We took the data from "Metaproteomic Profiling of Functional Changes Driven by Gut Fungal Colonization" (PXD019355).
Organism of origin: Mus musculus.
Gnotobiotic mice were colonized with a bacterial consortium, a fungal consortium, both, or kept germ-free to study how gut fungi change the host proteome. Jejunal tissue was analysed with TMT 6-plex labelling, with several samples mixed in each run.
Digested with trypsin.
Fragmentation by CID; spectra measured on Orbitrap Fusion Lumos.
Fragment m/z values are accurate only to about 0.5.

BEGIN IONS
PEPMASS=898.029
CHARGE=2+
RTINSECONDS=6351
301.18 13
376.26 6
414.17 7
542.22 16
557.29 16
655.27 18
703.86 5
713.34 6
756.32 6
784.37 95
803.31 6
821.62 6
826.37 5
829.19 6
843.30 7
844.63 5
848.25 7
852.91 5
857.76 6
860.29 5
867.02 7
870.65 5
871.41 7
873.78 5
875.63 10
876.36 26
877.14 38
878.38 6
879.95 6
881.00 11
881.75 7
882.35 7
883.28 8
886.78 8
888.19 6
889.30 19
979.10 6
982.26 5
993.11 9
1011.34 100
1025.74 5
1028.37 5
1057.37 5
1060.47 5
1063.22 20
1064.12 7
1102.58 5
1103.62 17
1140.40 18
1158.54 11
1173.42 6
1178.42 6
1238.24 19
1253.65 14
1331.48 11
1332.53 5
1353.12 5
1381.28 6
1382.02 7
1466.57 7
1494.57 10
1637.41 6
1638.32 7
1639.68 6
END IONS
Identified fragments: 1011.34 y9, 1140.40 y10 +E, 1253.65 y11 +L, 1494.57 y13 +LQ, 301.18 b1 +(+229.16)-A, 414.17 b2 +L, 542.22 b3 +Q, 655.27 b4 +L, 784.37 b5 +E, 1178.42 b9, 756.32 a5
Peptide: (+229.16)-ALQLEPPTVVETLR, 0.99
Mods: a TMT 6/10/11-plex tag on the N-terminus
Monoisotopic mass: 1794.0454 Da
Intensity explained: 40%
Cleavages seen: 6 of 13
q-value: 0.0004
Organism: Mus musculus
Neutral mass: 1794.043 Da
Specificity: one end was not made by the enzyme
Residues whose order the peaks leave open: P6-V9, V10-R14